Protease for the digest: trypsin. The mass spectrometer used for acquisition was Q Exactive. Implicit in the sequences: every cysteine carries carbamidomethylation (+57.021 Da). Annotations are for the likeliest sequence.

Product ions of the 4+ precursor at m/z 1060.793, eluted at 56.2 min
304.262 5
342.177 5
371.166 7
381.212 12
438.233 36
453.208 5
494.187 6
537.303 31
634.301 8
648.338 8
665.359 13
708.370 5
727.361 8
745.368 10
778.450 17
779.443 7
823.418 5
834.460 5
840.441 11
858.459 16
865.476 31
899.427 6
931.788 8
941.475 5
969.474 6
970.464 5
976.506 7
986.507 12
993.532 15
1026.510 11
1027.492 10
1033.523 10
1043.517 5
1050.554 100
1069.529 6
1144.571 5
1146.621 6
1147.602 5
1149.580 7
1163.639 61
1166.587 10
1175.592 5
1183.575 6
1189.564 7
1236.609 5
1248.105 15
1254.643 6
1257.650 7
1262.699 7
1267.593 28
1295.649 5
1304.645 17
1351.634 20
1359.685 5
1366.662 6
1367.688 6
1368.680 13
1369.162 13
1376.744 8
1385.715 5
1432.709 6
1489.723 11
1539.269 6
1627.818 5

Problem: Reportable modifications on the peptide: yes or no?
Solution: No, nothing to report.

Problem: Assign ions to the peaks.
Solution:
y3 +FSK	381.212
y4 +G	438.233
y5 +V	537.303
y6 +Q	665.359
y7 +L	778.450
y8 +S	865.476
y9 +Q	993.532
y10 +G	1050.554
y11 +L	1163.639
y12 +V	1262.699
y13 +N	1376.744
y30(2+)	1627.818
b7	745.368
b8 +I	858.459
b9 +Q	986.507
b10 +Y	1149.580
b11 +S	1236.609
b12 +D	1351.634
b21(2+)	1166.587
b22(2+) +Y	1248.105
b23(2+) +I	1304.645
b24(2+) +Q	1368.680
b25(3+) +G	931.788
b26(2+) +A	1432.709
b27(2+) +N	1489.723
b28(2+) +V	1539.269
b28(3+)	1026.510
y6-NH3	648.338
y9-NH3	976.506
y10-NH3	1033.523
y11-NH3	1146.621
b7-H2O	727.361
b8-H2O	840.441
b9-NH3	969.474
b23-H2O(2+)	1295.649
b24-H2O(2+)	1359.685
int. GANV	342.177
int. QGAN	371.166
int. QYSD	494.187

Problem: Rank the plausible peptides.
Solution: {"EKSDTALIQYSDPLYATIAHNYIQGANVLGQSLQVGFSK": "confident, 99%"}

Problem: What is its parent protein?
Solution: RNA recognition motif-containing protein (TGGT1_290660, A0A125YNP2), residues 277 to 315.

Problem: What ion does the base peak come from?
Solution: Peak at m/z 1050.554, assigned y10: the last 10 residues (GQSLQVGFSK), charge 1+.